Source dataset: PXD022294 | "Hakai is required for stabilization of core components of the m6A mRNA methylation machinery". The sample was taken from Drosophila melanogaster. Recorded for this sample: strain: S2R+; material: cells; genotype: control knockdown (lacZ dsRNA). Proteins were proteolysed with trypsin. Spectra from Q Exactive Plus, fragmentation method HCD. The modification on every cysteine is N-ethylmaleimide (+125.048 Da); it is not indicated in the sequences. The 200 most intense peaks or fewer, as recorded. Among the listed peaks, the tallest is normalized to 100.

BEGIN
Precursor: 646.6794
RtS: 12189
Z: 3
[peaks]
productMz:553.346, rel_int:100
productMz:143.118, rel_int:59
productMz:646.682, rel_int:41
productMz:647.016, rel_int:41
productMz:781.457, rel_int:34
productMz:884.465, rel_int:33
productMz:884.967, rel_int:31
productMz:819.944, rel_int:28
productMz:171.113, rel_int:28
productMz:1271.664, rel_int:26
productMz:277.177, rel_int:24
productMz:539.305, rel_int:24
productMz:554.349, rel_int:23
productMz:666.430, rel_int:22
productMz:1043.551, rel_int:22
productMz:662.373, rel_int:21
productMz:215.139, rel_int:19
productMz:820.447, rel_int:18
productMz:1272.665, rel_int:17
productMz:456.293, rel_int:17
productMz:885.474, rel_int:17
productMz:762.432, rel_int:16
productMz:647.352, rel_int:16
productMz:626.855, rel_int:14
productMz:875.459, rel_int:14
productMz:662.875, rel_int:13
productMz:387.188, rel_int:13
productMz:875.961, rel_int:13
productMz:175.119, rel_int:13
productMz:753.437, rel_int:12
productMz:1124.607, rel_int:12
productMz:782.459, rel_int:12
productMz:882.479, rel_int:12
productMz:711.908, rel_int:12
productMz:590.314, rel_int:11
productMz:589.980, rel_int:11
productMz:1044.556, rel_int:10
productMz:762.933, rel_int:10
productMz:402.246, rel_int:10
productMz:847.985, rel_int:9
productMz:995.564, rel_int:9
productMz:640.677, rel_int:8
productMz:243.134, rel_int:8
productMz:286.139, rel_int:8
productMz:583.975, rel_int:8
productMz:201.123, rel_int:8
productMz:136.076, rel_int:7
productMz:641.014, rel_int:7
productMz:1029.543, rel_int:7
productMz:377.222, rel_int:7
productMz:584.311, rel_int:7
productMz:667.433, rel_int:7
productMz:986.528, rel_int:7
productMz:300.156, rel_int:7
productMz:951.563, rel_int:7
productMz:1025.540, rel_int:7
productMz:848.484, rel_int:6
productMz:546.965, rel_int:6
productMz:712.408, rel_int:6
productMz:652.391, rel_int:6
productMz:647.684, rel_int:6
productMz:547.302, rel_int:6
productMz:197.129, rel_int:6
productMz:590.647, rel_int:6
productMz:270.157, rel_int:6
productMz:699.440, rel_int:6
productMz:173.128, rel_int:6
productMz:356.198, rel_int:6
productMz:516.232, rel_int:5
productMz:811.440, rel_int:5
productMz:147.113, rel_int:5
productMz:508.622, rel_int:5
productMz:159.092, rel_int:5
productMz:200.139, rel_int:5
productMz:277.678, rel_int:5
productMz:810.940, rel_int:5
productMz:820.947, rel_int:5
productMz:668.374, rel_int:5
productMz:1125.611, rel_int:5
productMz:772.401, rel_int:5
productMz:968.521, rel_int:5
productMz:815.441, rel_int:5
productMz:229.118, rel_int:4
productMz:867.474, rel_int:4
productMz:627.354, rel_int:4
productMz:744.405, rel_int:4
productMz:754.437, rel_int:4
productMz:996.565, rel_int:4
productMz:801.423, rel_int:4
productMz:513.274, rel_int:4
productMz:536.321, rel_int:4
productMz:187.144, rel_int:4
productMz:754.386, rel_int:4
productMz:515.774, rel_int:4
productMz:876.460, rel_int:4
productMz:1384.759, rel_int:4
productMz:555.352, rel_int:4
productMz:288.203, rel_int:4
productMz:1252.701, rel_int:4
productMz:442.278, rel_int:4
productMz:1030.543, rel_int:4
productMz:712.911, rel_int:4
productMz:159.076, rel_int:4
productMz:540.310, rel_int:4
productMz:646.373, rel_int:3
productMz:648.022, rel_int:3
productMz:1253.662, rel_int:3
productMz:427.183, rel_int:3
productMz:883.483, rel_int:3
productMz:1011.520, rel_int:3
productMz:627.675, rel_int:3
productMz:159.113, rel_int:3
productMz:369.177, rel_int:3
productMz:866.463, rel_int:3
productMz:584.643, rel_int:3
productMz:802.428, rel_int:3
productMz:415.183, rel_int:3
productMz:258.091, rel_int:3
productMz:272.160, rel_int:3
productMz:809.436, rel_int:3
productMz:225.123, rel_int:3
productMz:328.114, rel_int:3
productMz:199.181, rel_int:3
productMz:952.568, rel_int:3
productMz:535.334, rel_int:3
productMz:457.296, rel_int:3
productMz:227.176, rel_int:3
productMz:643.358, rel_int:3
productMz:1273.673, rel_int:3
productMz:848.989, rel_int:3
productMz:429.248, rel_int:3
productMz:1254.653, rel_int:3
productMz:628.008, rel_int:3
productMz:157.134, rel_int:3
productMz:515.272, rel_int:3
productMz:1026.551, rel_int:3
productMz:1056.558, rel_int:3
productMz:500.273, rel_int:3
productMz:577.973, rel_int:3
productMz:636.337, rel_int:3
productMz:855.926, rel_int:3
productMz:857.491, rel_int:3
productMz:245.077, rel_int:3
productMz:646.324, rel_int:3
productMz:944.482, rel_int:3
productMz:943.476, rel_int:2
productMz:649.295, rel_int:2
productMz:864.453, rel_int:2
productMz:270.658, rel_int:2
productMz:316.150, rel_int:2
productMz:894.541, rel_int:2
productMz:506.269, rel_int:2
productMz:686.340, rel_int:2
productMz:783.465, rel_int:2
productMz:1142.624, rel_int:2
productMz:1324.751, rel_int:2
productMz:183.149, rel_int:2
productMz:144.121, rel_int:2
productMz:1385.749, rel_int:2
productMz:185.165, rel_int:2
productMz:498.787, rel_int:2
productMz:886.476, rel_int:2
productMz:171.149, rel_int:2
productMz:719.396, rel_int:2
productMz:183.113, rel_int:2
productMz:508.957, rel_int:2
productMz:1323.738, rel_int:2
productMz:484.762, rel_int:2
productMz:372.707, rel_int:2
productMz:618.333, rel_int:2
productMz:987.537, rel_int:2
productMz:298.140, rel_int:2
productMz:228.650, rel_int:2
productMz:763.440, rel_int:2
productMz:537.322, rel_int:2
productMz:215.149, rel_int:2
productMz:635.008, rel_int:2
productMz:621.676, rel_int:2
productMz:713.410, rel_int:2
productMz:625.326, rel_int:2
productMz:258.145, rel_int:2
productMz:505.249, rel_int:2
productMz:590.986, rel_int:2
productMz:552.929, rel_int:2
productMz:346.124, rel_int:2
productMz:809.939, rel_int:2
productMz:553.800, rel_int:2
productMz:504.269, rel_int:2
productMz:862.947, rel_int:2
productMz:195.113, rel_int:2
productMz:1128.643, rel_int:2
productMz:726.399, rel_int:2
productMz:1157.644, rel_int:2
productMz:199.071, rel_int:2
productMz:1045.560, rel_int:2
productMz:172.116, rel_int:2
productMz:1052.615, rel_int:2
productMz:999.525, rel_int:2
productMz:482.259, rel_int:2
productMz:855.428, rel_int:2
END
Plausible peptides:
#1 GLEDTVAKELQ[+0.9840]TLHNLR (secure, 99%)
PTMs: deamidation on Q11
Formula: C83H140N24O29
Calculated monoisotopic mass: 1937.0218 Da
Share of listed intensity explained: 55%
Cleavages seen: 16 of 16
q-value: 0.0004
Source protein: Kinesin heavy chain (Khc, P17210)
Protein positions: 805-821
Taxon: Drosophila melanogaster
Precursor neutral mass: 1937.016 Da
Residues whose order the peaks leave open: none
Fragment matches: 175.119 = y1, 288.203 = y2, 402.246 = y3, 539.305 = y4, 270.157 = y4²⁺, 652.391 = y5, 753.437 = y6, 377.222 = y6²⁺, 882.479 = y7, 995.564 = y8, 1124.607 = y9, 1252.701 = y10, 626.855 = y10²⁺, 1323.738 = y11, 662.373 = y11²⁺, 711.908 = y12²⁺, 762.432 = y13²⁺, 819.944 = y14²⁺, 546.965 = y14³⁺, 884.465 = y15²⁺, 589.980 = y15³⁺, 627.675 = y16³⁺, 171.113 = b2, 300.156 = b3, 415.183 = b4, 516.232 = b5, 686.340 = b7, 943.476 = b9, 1056.558 = b10, 553.800 = y9-H2O²⁺, 810.940 = y14-H2O²⁺, 875.459 = y15-H2O²⁺, 143.118 = a2, 272.160 = a3, 387.188 = a4, 640.677 = parent-H2O³⁺, 646.682 = parent³⁺, 173.128 = internal-TV-CO, 183.113 = internal-TV-H2O, 187.144 = internal-TL-CO, 197.129 = internal-TL-H2O, 200.139 = internal-AK, 201.123 = internal-TV, 215.139 = internal-TL, 225.123 = internal-LE-H2O, 243.134 = internal-LE, 245.077 = internal-ED, 258.145 = internal-KE, 298.140 = internal-DTV-H2O, 316.150 = internal-DTV, 328.114 = internal-EDT-H2O, 346.124 = internal-EDT, 500.273 = internal-KELQ[+0.9840], 144.121 = a2 M+1, 172.116 = b2 M+1, 270.658 = y4²⁺ M+1, 540.310 = y4 M+1, 547.302 = y14³⁺ M+1, 590.314 = y15³⁺ M+1, 590.647 = y15³⁺ M+2, 590.986 = y15³⁺ M+3, 627.354 = y10²⁺ M+1, 628.008 = y16³⁺ M+1, 641.014 = parent-H2O³⁺ M+1, 647.016 = parent³⁺ M+1, 647.352 = parent³⁺ M+2, 647.684 = parent³⁺ M+3, 662.875 = y11²⁺ M+1, 712.408 = y12²⁺ M+1, 712.911 = y12²⁺ M+2, 713.410 = y12²⁺ M+3, 754.437 = y6 M+1, 762.933 = y13²⁺ M+1, 763.440 = y13²⁺ M+2, 811.440 = y14-H2O²⁺ M+1, 820.447 = y14²⁺ M+1, 820.947 = y14²⁺ M+2, 875.961 = y15-H2O²⁺ M+1, 876.460 = y15-H2O²⁺ M+2, 883.483 = y7 M+1, 884.967 = y15²⁺ M+1, 885.474 = y15²⁺ M+2, 944.482 = b9 M+1, 996.565 = y8 M+1, 1125.611 = y9 M+1, 1324.751 = y11 M+1